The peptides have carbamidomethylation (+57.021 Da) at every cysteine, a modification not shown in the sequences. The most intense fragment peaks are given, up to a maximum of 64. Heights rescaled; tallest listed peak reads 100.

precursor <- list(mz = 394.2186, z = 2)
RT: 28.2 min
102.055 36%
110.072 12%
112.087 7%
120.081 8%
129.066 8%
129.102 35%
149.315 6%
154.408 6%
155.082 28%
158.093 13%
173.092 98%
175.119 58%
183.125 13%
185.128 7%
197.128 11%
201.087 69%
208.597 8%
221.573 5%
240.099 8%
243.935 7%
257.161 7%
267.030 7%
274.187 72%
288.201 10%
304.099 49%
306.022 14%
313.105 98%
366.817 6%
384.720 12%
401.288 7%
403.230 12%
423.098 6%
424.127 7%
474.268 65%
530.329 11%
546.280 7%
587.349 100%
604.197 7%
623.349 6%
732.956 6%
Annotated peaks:
| m/z | ion |
|---|---|
| 175.119 | y1 +R |
| 274.187 | y2 +V |
| 403.230 | y3 +E |
| 474.268 | y4 +A |
| 587.349 | y5 +L |
| 201.087 | b2 +AE |
| 158.093 | y1-NH3 |
| 257.161 | y2-NH3 |
| 173.092 | a2 |
| 185.128 | internal LA |
| 102.055 | imm. E |
| 112.087 | imm. R-NH3 |
Plausible peptides: {"AELAEVR": 0.99}
Modifications: none
Elemental formula: C33H58N10O12
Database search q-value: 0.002
Residues whose order the peaks leave open: A1-E2

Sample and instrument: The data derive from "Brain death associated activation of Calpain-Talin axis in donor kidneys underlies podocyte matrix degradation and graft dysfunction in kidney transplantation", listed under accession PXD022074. The specimen is from Homo sapiens. The sample: run type: fraction series; material: kidney cortex biopsy, pooled; fraction: gel slice 05. Protein cleavage by trypsin. The spectra were recorded on Q Exactive HF.